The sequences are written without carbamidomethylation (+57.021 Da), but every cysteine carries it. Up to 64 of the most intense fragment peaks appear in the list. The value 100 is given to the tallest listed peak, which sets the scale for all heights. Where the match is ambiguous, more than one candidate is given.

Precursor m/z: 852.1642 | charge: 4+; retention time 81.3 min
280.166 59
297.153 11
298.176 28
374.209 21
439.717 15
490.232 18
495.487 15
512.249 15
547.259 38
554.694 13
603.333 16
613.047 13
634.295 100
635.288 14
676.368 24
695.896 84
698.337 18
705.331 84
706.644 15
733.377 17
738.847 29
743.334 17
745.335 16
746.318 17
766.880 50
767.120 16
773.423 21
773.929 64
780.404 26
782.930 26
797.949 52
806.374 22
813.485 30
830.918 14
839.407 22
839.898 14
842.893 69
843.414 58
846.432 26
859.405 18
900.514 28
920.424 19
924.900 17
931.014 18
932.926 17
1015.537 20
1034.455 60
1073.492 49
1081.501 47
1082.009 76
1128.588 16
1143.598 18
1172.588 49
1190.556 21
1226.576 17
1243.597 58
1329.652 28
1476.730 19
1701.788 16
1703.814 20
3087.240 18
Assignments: 634.295 (y6); 705.331 (y7); 1082.009 (y22++ M+1); 842.893 (y18-NH3++); 1034.455 (y10); 280.166 (int(PVT-H2O)); 1243.597 (b14); 1172.588 (b13); 1081.501 (y22++); 547.259 (y5); 298.176 (int(PVT)); 806.374 (y8); 1190.556 (y12); 1703.814 (b18); 920.424 (y9); 490.232 (y4); 932.926 (y19++); 1226.576 (b14-NH3); 1701.788 (y18); 512.249 (int(PSAGAQ))
Interpretation: GIPGFGNTGNISGAPVTYPSAGAQGVNNTASGNNSR with an M+1 precursor [90%]
PTMs: none
Monoisotopic mass: 3403.6141 Da
Share of listed intensity explained: 45%
Backbone bonds with an ion: 12 of 35
Protein match: ATP-dependent RNA helicase DDX42 (DDX42, Q86XP3)
Residues: 762-797
Protein's organism: Homo sapiens
Measured neutral mass: 3404.628 Da (M+1 peak)
Order not shown by the fragments: G1-G13, P15-T17, P19-Q24, G25-V26, N33-R36

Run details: Sample from Homo sapiens. Sample conditions: strain: U2OS; treatment: hydroxyurea; time: 2 h; extract: His10-SUMO-2 conjugate purification (denaturing). Proteins were digested with trypsin. Fragmentation method: HCD.